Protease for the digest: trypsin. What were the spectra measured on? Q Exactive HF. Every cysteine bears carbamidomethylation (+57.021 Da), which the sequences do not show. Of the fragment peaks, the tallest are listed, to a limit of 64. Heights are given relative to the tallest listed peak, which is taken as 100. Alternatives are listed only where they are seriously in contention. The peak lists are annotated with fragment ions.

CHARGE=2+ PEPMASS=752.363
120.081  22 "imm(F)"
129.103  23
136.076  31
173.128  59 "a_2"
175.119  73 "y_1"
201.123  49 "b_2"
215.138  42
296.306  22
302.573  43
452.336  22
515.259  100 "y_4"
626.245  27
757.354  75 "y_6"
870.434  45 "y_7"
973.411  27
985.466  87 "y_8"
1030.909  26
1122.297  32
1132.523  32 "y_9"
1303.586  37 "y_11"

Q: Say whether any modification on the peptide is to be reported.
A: No modification to report.

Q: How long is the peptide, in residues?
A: It has 13 residues.

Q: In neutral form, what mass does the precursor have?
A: That works out to 1502.711 Da: (m/z − 1.00728) × 2.

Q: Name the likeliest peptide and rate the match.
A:
* SLGNFDINQPQDR | 99%

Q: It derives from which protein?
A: fumarate hydratase (ASPBRDRAFT_129876, A0A1L9UEA4), residues 109 to 121.